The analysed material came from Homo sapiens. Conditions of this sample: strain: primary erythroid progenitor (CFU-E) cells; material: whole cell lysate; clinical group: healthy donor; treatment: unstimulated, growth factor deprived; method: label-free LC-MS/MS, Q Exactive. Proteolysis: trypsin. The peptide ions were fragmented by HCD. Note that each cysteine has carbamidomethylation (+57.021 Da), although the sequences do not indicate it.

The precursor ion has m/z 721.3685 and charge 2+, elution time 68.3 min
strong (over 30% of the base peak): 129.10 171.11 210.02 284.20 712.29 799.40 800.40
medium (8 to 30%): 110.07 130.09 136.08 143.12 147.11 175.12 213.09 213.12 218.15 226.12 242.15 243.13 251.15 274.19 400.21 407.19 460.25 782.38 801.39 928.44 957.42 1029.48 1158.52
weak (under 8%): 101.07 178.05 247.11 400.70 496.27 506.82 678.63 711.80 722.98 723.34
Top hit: GLLQ[Deamidated]TEPQNNQAK (prob. 99%)
Monoisotopic mass: 1440.7209 Da
Matched intensity: 45%
From protein: Mitochondrial fission 1 protein (FIS1, Q9Y3D6)
Position in protein: 96-108
Assignments:
y1 147.11
y2 218.15
y4 460.25
y7 799.40
y7 2+ 400.21
y8 928.44
y9 1029.48
y10 1158.52
b2 171.11
b3 284.20
y1-H2O 129.10
y1-NH3 130.09
y7-NH3 782.38
b5-H2O 496.27
a2 143.12
Q immonium 101.07